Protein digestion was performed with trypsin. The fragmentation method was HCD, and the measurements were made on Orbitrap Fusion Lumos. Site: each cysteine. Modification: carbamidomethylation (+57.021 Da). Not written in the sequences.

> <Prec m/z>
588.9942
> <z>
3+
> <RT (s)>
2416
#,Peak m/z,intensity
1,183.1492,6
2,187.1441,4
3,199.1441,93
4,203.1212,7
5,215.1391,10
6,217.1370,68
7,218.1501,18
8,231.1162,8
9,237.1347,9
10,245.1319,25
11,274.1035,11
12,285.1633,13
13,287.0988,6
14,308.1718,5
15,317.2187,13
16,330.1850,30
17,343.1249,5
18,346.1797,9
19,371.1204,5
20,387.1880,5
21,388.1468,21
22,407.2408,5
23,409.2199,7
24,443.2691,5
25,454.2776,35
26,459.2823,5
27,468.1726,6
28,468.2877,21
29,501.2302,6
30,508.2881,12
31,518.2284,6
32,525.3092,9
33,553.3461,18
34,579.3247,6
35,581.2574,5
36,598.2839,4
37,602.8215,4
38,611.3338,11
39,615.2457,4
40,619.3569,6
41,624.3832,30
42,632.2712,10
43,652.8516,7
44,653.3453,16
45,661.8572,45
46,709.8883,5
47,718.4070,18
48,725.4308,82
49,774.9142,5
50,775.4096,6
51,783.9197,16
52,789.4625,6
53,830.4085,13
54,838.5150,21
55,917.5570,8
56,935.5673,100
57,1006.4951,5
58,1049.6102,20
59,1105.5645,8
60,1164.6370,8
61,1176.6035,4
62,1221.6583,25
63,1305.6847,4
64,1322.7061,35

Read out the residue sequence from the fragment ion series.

For precursor m/z 588.9942 and charge 3+: neutral mass 1763.961 Da.

y series (read from the C-terminus; start 19.018, water plus a proton):
y2 218.1501: +199.1323 = a gap (could be A + K, in either order)
y3 317.2187: +99.0686 = V
y4 454.2776: +137.0589 = H
y5 553.3461: +99.0685 = V
y6 624.3832: +71.0371 = A
y7 725.4308: +101.0476 = T
y8 838.5150: +113.0842 = L/I
y9 935.5673: +97.0523 = P
y10 1049.6102: +114.0429 = N
y11 1164.6370: +115.0268 = D
y12 1221.6583: +57.0213 = G
y13 1322.7061: +101.0478 = T
Beyond the last y ion, up to the whole peptide (MH+): 442.26 = an unresolved gap

b series, N-terminal residue first, counted from a proton (1.007):
b2 199.1441: +198.1368 = perhaps V + V
b3 330.1850: +131.0409 = M
b4 443.2691: +113.0841 = L/I
b? 830.4085: +387.1394 = an unresolved gap

These singly charged ions give only part of the sequence: [198.1368 Da]MLTGDNPLTAVHV[199.1323 Da]. Read L as L or I.

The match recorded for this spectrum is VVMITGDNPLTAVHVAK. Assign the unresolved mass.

VV accounts for the 198.1368 gap (calc. 198.137).
AK accounts for the 199.1323 gap (calc. 199.132).
Whole peptide: calculated 1763.960 Da, measured 1763.961.

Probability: 99%
Annotation: 187.14 [internal IT-CO] | 199.14 [b2] | 203.12 [internal VM-CO] | 215.14 [internal IT] | 217.14 [internal MI-CO] | 218.15 [y2] | 231.12 [internal VM] | 237.13 [internal VH] | 245.13 [internal MI] | 274.10 [internal TGD] | 287.10 [internal GDN] | 308.17 [internal AVH] | 317.22 [y3] | 330.19 [b3] | 346.18 [internal MIT] | 387.19 [internal ITGD] | 388.15 [internal TGDN] | 407.24 [internal AVHV] | 409.22 [internal TAVH] | 443.27 [b4] | 454.28 [y4] | 459.28 [y9-H2O^2] | 468.29 [y9^2] | 525.31 [y10^2] | 553.35 [y5] | 602.82 [y12-NH3^2] | 611.33 [y12^2] | 619.36 [internal PLTAVH] | 624.38 [y6] | 652.85 [y13-H2O^2] | 653.35 [y13-NH3^2] | 661.86 [y13^2] | 709.89 [y14-NH3^2] | 725.43 [y7] | 774.91 [y15-H2O^2] | 775.41 [y15-NH3^2] | 783.92 [y15^2] | 830.41 [b8] | 838.52 [y8] | 917.56 [y9-H2O] | 935.57 [y9] | 1049.61 [y10] | 1164.64 [y11] | 1221.66 [y12] | 1305.68 [y13-NH3] | 1322.71 [y13]